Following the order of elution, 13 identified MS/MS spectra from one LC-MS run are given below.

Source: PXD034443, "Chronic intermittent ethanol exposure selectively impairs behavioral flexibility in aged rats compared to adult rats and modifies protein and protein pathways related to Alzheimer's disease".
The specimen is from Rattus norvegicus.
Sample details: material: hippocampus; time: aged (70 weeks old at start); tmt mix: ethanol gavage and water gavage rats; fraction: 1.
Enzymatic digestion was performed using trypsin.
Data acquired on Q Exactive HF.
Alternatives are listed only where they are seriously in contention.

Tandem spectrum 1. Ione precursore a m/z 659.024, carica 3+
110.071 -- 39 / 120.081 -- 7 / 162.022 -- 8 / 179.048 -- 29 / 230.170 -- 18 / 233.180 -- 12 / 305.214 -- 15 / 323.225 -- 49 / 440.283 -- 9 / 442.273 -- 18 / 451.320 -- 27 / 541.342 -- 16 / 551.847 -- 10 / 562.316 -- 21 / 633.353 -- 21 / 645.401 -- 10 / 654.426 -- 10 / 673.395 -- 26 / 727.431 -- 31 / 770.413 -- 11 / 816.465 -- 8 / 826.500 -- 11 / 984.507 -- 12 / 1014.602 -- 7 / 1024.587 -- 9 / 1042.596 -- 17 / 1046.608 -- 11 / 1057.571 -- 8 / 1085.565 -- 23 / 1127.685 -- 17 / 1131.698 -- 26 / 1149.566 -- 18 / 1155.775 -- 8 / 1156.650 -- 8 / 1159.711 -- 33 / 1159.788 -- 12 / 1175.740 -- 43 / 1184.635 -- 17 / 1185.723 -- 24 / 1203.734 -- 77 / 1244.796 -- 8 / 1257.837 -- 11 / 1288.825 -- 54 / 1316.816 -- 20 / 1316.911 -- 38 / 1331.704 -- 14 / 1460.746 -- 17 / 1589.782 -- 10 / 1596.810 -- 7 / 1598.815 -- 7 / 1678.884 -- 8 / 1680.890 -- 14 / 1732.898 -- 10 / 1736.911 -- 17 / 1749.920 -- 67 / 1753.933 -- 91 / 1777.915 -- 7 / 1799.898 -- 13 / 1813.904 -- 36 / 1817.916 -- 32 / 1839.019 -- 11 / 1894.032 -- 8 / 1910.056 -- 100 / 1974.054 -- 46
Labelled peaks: 451.320 (y1+); 727.431 (y3+); 826.500 (y4+); 673.395 (b3+); 1149.566 (b7+); 541.342 (b2-NH3+); 1085.565 (b7-CH4SO+); 1184.635 (b8-CH4SO+); 1331.704 (b9-CH4SO+); 1460.746 (b10-CH4SO+); 645.401 (a3+); 120.081 (immonium F); 305.214 (intact tag)
Possible peptides: {"[TMTpro]-RPDM[Oxidation]NSQVFEK[TMTpro]": "strong, 90%"}
Calculated monoisotopic mass: 1974.0490 Da | Cleavages seen: 4 of 10 | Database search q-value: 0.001 | Measured neutral mass: 1974.050 Da

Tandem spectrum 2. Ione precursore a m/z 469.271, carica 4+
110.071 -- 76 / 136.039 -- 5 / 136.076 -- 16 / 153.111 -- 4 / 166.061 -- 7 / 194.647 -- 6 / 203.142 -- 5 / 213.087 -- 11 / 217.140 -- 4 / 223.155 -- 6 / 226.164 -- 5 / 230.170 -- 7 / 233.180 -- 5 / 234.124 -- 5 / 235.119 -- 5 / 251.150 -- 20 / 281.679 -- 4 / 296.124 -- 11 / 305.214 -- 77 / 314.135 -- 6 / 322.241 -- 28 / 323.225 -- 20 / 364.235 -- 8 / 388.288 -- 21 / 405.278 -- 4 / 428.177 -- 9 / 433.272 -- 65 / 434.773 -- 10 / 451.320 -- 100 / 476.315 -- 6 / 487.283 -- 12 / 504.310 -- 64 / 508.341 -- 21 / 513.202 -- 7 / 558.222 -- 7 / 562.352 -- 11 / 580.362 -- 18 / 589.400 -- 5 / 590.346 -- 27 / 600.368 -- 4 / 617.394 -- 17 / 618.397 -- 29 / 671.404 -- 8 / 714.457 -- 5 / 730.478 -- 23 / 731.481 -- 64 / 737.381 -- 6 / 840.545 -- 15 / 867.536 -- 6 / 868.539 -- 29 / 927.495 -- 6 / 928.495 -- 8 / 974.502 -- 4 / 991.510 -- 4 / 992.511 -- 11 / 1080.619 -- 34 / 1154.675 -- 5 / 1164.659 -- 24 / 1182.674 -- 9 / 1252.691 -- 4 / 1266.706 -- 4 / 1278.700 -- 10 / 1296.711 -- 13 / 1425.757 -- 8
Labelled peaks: 451.320 (y1+); 226.164 (y1++); 580.362 (y2+); 433.272 (b1+); 504.310 (b2+); 617.394 (b3+); 730.478 (b4+); 867.536 (b5+); 562.352 (y2-H2O+); 281.679 (y2-H2O++); 487.283 (b2-NH3+); 600.368 (b3-NH3+); 405.278 (a1+); 476.315 (a2+); 589.400 (a3+); 296.124 (internal-PDT-H2O); 314.135 (internal-PDT); 364.235 (internal-ILH); 428.177 (internal-PDTN); 110.071 (immonium H); 305.214 (intact tag)
Possible peptides: {"[TMTpro]-QAILHPDTNEK[TMTpro]": "very strong, 99%"}
Calculated monoisotopic mass: 1873.0555 Da | Cleavages seen: 7 of 10 | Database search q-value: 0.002 | Protein's organism: Rattus norvegicus | Measured neutral mass: 1873.055 Da

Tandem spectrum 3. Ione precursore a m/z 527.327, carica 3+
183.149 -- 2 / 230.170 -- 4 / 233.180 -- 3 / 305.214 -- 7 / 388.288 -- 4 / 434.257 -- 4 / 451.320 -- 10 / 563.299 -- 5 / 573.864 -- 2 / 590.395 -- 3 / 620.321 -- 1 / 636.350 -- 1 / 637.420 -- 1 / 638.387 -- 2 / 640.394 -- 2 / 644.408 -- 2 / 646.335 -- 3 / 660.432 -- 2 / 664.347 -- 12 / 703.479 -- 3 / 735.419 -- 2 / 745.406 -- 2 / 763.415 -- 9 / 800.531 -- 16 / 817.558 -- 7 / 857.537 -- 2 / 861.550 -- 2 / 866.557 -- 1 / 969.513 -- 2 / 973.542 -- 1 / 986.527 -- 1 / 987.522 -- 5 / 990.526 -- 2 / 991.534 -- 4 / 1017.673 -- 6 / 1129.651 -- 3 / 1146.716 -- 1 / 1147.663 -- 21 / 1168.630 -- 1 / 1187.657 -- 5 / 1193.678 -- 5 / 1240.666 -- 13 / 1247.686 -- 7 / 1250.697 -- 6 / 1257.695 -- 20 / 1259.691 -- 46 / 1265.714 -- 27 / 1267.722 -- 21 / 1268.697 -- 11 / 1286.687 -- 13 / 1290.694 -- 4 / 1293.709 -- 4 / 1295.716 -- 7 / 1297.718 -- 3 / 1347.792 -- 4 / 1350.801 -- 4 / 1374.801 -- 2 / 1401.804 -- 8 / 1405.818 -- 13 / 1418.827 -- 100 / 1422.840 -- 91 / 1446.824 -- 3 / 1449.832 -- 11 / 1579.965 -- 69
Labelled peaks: 451.320 (y1+); 817.558 (y4+); 1017.673 (y6+); 1146.716 (y7+); 573.864 (y7++); 434.257 (b1+); 563.299 (b2+); 664.347 (b3+); 763.415 (b4+); 1129.651 (b7+); 590.395 (y2-NH3+); 703.479 (y3-NH3+); 800.531 (y4-NH3+); 646.335 (b3-H2O+); 745.406 (b4-H2O+); 636.350 (a3+); 735.419 (a4+); 1579.965 (precursor+); 305.214 (intact tag)
Possible peptides: {"[TMTpro]-EETVPLRK[TMTpro]": "strong, 90%"}
Calculated monoisotopic mass: 1578.9590 Da | Cleavages seen: 5 of 7 | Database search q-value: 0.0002 | Protein's organism: Rattus norvegicus | Measured neutral mass: 1578.959 Da

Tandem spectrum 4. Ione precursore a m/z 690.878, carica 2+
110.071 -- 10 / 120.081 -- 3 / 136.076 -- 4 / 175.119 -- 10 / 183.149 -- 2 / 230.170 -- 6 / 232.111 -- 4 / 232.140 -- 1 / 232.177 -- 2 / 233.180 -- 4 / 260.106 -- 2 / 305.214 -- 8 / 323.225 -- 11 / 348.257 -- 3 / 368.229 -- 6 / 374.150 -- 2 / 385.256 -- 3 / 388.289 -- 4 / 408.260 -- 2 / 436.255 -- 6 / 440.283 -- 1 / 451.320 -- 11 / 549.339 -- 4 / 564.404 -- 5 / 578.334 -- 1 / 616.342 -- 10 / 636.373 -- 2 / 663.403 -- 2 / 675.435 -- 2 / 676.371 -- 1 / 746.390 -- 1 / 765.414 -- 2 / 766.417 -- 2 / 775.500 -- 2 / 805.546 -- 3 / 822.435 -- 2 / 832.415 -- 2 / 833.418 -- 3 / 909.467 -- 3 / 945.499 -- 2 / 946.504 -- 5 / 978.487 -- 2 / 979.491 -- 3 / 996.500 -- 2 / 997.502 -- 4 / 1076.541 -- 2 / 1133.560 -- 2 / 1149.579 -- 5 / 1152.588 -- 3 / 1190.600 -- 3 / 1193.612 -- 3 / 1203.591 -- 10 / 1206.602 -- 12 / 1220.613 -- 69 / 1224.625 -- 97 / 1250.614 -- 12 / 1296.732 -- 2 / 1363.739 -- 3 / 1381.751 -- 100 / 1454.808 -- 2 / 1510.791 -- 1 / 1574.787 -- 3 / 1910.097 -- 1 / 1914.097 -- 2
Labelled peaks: 175.119 (y1+); 385.256 (y3+); 616.342 (y6+); 832.415 (y8+); 945.499 (y9+); 436.255 (b1+); 549.339 (b2+); 636.373 (b3+); 765.414 (b4+); 822.435 (b5+); 909.467 (b6+); 996.500 (b7+); 368.229 (y3-NH3+); 978.487 (b7-H2O+); 408.260 (a1+); 305.214 (intact tag)
Possible peptides: {"[TMTpro]-MISEGSSPIR": "strong, 90%"}
Calculated monoisotopic mass: 1379.7403 Da | Cleavages seen: 8 of 9 | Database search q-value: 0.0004 | Protein's organism: Rattus norvegicus | Measured neutral mass: 1379.741 Da

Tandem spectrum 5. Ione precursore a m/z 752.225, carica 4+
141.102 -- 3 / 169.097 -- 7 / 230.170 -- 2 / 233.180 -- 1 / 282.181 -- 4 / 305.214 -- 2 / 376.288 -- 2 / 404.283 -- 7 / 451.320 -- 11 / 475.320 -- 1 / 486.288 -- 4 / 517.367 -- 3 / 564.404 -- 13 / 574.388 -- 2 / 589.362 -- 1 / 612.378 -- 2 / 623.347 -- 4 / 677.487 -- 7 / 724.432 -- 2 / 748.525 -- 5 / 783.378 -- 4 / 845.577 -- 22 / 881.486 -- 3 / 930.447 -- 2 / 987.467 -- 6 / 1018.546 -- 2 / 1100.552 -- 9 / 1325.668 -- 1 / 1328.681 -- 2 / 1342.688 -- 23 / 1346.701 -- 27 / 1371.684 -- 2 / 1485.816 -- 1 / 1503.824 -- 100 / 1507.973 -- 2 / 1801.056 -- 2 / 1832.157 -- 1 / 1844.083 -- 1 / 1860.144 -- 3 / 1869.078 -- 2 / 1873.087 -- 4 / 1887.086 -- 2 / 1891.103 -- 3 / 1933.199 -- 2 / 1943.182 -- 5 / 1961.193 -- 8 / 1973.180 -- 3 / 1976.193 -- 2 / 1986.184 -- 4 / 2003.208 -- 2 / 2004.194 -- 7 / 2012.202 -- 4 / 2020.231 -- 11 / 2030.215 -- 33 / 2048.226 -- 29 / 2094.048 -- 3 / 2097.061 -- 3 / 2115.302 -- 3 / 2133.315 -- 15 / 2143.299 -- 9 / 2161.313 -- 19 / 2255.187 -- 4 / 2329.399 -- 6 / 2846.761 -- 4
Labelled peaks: 451.320 (y1+); 564.404 (y2+); 677.487 (y3+); 748.525 (y4+); 845.577 (y5+); 404.283 (b1+); 475.320 (b2+); 612.378 (b3+); 1507.973 (b8+); 1860.144 (b12+); 1961.193 (b13+); 2048.226 (b14+); 2161.313 (b15+); 2329.399 (b17+); 1943.182 (b13-H2O+); 2030.215 (b14-H2O+); 2143.299 (b15-H2O+); 376.288 (a1+); 1832.157 (a12+); 1933.199 (a13+); 2020.231 (a14+); 2133.315 (a15+); 282.181 (internal-IPA); 305.214 (intact tag)
Possible peptides: {"[TMTpro]-VAHPIRPK[TMTpro]PPSATSIPAILK[TMTpro]": "very strong, 99%"}
Calculated monoisotopic mass: 3004.8735 Da | Cleavages seen: 12 of 19 | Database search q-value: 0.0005 | Protein's organism: Rattus norvegicus | Measured neutral mass: 3004.871 Da

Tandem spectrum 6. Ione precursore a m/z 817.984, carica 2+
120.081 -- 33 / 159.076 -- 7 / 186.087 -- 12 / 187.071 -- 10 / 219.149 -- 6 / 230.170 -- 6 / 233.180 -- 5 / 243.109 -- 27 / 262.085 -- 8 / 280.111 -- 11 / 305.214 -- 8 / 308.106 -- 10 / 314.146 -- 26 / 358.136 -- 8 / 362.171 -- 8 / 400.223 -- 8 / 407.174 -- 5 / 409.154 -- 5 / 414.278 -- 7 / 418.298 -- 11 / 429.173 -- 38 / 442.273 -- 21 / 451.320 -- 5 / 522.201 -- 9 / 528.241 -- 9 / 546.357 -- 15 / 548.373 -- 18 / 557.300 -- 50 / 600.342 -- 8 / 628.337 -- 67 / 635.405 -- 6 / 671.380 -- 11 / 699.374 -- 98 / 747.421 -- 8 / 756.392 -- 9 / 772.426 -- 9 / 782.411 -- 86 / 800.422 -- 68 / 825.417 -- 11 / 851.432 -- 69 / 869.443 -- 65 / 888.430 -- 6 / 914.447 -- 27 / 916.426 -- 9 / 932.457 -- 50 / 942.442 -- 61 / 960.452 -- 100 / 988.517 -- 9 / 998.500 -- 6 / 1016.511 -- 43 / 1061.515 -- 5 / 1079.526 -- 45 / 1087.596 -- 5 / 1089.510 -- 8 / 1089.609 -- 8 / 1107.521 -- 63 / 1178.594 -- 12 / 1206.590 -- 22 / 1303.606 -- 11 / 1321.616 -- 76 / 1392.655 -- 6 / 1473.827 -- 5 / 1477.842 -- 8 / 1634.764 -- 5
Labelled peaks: 451.320 (y1+); 548.373 (y2+); 635.405 (y3+); 1089.609 (y7+); 418.298 (b1+); 546.357 (b2+); 1087.596 (b7+); 305.214 (intact tag)
Possible peptides: {"[TMTpro]-LQPDELSPK[TMTpro]": "strong, 90%"}
Calculated monoisotopic mass: 1633.9536 Da | Cleavages seen: 5 of 8 | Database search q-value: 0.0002 | Protein's organism: Rattus norvegicus | Measured neutral mass: 1633.953 Da

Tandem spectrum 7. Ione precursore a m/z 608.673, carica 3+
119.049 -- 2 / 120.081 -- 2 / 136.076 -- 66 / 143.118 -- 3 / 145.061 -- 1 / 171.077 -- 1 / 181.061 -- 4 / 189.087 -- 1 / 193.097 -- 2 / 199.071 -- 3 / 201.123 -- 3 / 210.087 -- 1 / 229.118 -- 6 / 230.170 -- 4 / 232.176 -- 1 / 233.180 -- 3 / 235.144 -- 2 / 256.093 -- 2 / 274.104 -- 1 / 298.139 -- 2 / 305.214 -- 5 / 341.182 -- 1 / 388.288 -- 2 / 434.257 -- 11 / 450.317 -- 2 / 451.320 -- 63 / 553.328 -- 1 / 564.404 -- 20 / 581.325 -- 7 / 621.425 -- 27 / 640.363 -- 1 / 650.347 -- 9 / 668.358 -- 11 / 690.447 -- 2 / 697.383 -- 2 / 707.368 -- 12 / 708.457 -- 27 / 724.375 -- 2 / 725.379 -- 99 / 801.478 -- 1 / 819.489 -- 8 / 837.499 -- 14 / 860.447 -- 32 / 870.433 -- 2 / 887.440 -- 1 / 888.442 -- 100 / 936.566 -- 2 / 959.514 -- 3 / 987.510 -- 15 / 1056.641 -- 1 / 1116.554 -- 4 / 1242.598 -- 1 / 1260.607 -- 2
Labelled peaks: 451.320 (y1+); 564.404 (y2+); 621.425 (y3+); 708.457 (y4+); 837.499 (y5+); 936.566 (y6+); 434.257 (b1+); 581.325 (b2+); 668.358 (b3+); 725.379 (b4+); 888.442 (b5+); 987.510 (b6+); 1116.554 (b7+); 1260.607 (b9+); 690.447 (y4-H2O+); 819.489 (y5-H2O+); 650.347 (b3-H2O+); 707.368 (b4-H2O+); 870.433 (b5-H2O+); 1242.598 (b9-H2O+); 553.328 (a2+); 640.363 (a3+); 697.383 (a4+); 860.447 (a5+); 959.514 (a6+); 145.061 (internal-SG); 201.123 (internal-VE-CO); 229.118 (internal-VE); 256.093 (internal-ESG-H2O); 274.104 (internal-ESG); 120.081 (immonium F); 136.076 (immonium Y); 305.214 (intact tag)
Possible peptides: {"[TMTpro]-EFSGYVESGLK[TMTpro]": "very strong, 99%"}
Calculated monoisotopic mass: 1822.9962 Da | Cleavages seen: 10 of 10 | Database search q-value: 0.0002 | Protein's organism: Rattus norvegicus | Measured neutral mass: 1822.997 Da

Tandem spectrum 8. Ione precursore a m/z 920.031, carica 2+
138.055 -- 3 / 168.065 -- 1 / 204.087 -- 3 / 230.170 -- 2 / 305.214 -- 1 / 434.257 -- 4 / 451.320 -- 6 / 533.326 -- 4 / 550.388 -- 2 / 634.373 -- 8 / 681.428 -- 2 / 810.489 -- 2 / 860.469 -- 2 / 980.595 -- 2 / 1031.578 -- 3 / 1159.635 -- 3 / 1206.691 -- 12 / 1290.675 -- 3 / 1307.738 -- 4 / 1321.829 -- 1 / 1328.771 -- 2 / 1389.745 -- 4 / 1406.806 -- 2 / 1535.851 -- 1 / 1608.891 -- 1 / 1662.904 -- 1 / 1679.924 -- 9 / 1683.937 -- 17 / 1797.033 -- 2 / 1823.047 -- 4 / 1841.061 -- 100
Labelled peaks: 451.320 (y1+); 550.388 (y2+); 681.428 (y3+); 434.257 (b1+); 533.326 (b2+); 634.373 (b3+); 860.469 (b5+); 305.214 (intact tag)
Possible peptides: {"[TMTpro]-EVTPEGLQMVK[TMTpro]": "strong, 90%"}
Calculated monoisotopic mass: 1838.0469 Da | Cleavages seen: 7 of 10 | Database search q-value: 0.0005 | Measured neutral mass: 1838.047 Da

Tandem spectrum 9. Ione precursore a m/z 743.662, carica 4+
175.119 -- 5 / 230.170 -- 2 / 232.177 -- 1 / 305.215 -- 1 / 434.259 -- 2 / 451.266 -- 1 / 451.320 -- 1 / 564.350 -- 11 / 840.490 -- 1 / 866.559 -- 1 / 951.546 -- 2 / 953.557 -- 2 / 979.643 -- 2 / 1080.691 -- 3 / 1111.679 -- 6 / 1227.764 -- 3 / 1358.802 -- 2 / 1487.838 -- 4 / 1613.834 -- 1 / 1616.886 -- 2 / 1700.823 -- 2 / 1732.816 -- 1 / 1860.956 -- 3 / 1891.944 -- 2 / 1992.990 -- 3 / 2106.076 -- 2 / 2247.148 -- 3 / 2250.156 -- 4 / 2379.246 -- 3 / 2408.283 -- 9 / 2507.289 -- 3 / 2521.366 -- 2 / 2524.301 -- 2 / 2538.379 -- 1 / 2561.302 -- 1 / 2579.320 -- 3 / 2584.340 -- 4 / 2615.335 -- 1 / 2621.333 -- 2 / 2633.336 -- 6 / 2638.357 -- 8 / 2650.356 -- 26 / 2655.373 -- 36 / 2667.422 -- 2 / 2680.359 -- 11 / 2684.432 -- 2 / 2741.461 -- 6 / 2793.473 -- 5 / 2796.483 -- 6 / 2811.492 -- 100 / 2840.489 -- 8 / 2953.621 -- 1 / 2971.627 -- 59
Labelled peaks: 175.119 (y1+); 451.266 (y3+); 564.350 (y4+); 1111.679 (y6+); 1613.834 (y10+); 1891.944 (y12+); 1992.990 (y13+); 2106.076 (y14+); 2538.379 (y15+); 434.259 (b1+); 866.559 (b2+); 979.643 (b3+); 1080.691 (b4+); 1227.764 (b5+); 1358.802 (b6+); 1487.838 (b7+); 1616.886 (b8+); 1860.956 (b10+); 2408.283 (b12+); 2521.366 (b13+); 2684.432 (b14+); 2667.422 (b14-NH3+); 2971.627 (precursor+); 305.215 (intact tag)
Possible peptides: {"[TMTpro]-EK[TMTpro]LTFMEEEDK[TMTpro]DLYIR": "very strong, 99%"}
Calculated monoisotopic mass: 2970.6194 Da | Cleavages seen: 13 of 15 | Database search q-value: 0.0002 | Measured neutral mass: 2970.619 Da

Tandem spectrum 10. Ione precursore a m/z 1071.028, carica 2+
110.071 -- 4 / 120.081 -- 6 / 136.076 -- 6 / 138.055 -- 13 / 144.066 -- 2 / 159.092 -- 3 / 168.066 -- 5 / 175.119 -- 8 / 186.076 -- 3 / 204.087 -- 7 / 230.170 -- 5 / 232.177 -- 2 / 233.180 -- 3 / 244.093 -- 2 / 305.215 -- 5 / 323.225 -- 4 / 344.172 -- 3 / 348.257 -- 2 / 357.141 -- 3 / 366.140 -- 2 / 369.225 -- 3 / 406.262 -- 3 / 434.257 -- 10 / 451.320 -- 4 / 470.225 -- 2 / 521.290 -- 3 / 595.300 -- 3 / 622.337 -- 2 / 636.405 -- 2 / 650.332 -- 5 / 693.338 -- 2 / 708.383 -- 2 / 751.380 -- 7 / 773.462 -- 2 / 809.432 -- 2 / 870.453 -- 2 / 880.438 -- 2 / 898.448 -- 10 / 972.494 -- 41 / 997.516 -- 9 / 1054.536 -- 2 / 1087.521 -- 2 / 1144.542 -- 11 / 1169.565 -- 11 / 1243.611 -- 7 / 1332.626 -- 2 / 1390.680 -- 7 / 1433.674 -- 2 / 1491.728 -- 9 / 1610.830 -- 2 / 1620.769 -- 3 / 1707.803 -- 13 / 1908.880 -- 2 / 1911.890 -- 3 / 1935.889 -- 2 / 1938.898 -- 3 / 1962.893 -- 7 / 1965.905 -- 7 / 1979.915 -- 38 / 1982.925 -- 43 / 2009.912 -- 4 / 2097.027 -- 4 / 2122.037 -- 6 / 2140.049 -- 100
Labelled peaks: 175.119 (y1+); 595.300 (y4+); 708.383 (y5+); 809.432 (y6+); 972.494 (y7+); 1087.521 (y8+); 1144.542 (y9+); 1243.611 (y10+); 1390.680 (y11+); 1491.728 (y12+); 1620.769 (y13+); 1707.803 (y14+); 434.257 (b1+); 521.290 (b2+); 650.332 (b3+); 751.380 (b4+); 898.448 (b5+); 997.516 (b6+); 1054.536 (b7+); 1169.565 (b8+); 1332.626 (b9+); 1433.674 (b10+); 344.172 (y2-NH3+); 880.438 (b5-H2O+); 406.262 (a1+); 622.337 (a3+); 870.453 (a5+); 120.081 (immonium F); 136.076 (immonium Y); 159.092 (immonium W); 305.215 (intact tag)
Possible peptides: {"[TMTpro]-ESETFVGDYTLSFWR": "very strong, 99%"}
Calculated monoisotopic mass: 2140.0438 Da | Cleavages seen: 12 of 14 | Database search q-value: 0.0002 | Protein's organism: Rattus norvegicus | Measured neutral mass: 2140.041 Da

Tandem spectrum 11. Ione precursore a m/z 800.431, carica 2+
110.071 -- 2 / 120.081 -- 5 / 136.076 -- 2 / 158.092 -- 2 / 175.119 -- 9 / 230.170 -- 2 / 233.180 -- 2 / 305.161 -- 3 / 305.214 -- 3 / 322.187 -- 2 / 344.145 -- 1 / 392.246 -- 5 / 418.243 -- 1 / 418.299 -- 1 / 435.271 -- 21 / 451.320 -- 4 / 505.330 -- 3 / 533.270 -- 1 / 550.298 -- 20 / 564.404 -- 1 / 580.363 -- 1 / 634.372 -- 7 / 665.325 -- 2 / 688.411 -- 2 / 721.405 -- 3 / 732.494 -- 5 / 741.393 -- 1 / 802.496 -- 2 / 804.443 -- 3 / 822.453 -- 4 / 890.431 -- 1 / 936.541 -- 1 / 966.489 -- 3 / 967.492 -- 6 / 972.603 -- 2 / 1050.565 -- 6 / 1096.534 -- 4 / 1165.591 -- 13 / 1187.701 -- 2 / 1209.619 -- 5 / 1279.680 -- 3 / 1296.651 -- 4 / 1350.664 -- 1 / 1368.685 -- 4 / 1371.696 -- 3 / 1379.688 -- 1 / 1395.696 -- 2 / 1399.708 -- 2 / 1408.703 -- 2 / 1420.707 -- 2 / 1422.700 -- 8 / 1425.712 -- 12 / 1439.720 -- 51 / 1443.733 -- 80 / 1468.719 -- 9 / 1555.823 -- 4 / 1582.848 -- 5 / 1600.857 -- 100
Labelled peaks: 175.119 (y1+); 322.187 (y2+); 435.271 (y3+); 550.298 (y4+); 665.325 (y5+); 966.489 (y8+); 392.246 (b1+); 505.330 (b2+); 634.372 (b3+); 721.405 (b4+); 822.453 (b5+); 1050.565 (b7+); 1165.591 (b8+); 158.092 (y1-NH3+); 305.161 (y2-NH3+); 418.243 (y3-NH3+); 533.270 (y4-NH3+); 804.443 (b5-H2O+); 344.145 (internal-LDD); 120.081 (immonium F); 305.214 (intact tag)
Possible peptides: {"[TMTpro]-SIESTLDDLFR": "very strong, 99%"}
Calculated monoisotopic mass: 1598.8476 Da | Cleavages seen: 10 of 10 | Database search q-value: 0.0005 | Protein's organism: Rattus norvegicus | Measured neutral mass: 1598.847 Da

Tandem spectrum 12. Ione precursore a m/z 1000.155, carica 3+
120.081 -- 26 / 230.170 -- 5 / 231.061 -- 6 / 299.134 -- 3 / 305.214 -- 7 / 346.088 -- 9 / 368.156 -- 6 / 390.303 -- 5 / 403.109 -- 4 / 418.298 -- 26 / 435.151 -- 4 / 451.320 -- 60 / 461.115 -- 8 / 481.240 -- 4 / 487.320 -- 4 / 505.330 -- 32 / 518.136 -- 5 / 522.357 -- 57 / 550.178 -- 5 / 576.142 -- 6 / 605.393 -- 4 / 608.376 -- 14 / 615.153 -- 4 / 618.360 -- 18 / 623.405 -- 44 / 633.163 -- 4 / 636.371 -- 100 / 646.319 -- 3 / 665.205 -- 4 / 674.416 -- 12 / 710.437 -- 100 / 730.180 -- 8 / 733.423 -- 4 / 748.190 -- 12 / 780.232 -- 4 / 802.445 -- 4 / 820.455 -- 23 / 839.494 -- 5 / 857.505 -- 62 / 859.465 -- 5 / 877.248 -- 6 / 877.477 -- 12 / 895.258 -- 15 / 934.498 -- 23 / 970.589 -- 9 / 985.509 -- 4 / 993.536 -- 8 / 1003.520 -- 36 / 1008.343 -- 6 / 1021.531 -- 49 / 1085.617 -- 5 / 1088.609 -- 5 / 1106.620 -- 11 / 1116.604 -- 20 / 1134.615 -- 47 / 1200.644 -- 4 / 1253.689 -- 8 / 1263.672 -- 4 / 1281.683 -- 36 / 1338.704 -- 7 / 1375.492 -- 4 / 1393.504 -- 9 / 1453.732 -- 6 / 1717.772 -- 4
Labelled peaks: 451.320 (y1+); 522.357 (y2+); 623.405 (y3+); 710.437 (y4+); 857.505 (y5+); 970.589 (y6+); 1085.617 (y7+); 1200.644 (y8+); 1717.772 (y13+); 418.298 (b1+); 505.330 (b2+); 636.371 (b3+); 733.423 (b4+); 820.455 (b5+); 877.477 (b6+); 934.498 (b7+); 1021.531 (b8+); 1134.615 (b9+); 1281.683 (b10+); 1338.704 (b11+); 1453.732 (b12+); 605.393 (y3-H2O+); 839.494 (y5-H2O+); 487.320 (b2-H2O+); 618.360 (b3-H2O+); 802.445 (b5-H2O+); 859.465 (b6-H2O+); 1003.520 (b8-H2O+); 1116.604 (b9-H2O+); 1263.672 (b10-H2O+); 390.303 (a1+); 608.376 (a3+); 993.536 (a8+); 1106.620 (a9+); 1253.689 (a10+); 231.061 (internal-DD); 299.134 (internal-PSGG); 346.088 (internal-DDD); 403.109 (internal-GDDD); 435.151 (internal-FGDD); 461.115 (internal-DDDD); 120.081 (immonium F); 305.214 (intact tag)
Possible peptides: {"[TMTpro]-LSMPSGGSLFGDDDDDDLFSTAK[TMTpro]": "very strong, 99%"}
Calculated monoisotopic mass: 2997.4410 Da | Cleavages seen: 20 of 22 | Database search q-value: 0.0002 | Measured neutral mass: 2997.443 Da

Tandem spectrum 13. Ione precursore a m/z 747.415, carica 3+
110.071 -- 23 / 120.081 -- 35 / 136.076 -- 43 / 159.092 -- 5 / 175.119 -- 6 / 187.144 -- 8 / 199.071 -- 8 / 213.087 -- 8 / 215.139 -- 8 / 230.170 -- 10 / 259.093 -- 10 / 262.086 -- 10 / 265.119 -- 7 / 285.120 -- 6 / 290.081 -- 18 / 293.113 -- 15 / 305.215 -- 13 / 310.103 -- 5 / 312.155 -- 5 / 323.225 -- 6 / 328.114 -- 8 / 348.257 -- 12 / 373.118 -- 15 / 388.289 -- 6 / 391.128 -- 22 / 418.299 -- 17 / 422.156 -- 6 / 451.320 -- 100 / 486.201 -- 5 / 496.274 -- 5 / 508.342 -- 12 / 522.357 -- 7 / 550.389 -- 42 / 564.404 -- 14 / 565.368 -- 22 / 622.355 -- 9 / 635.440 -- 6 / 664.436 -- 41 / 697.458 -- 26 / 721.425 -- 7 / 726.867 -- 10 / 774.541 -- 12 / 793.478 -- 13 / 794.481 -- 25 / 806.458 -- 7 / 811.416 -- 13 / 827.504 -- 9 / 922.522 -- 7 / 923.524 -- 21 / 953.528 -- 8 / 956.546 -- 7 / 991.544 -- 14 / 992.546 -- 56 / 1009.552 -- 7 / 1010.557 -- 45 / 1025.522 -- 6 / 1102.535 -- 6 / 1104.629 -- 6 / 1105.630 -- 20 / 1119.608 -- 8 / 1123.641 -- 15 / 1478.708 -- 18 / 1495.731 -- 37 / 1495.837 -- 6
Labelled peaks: 451.320 (y1+); 550.389 (y2+); 697.458 (y3+); 418.299 (b1+); 565.368 (b2+); 664.436 (b3+); 793.478 (b4+); 922.522 (b5+); 1009.552 (b6+); 991.544 (b6-H2O+); 1104.629 (b7-H2O+); 422.156 (internal-YEE); 120.081 (immonium F); 136.076 (immonium Y); 305.215 (intact tag)
Possible peptides: {"[TMTpro]-IFVEESIYEEFVK[TMTpro]": "very strong, 99%"}
Calculated monoisotopic mass: 2239.2273 Da | Cleavages seen: 9 of 12 | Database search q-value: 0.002 | Protein's organism: Rattus norvegicus | Measured neutral mass: 2239.223 Da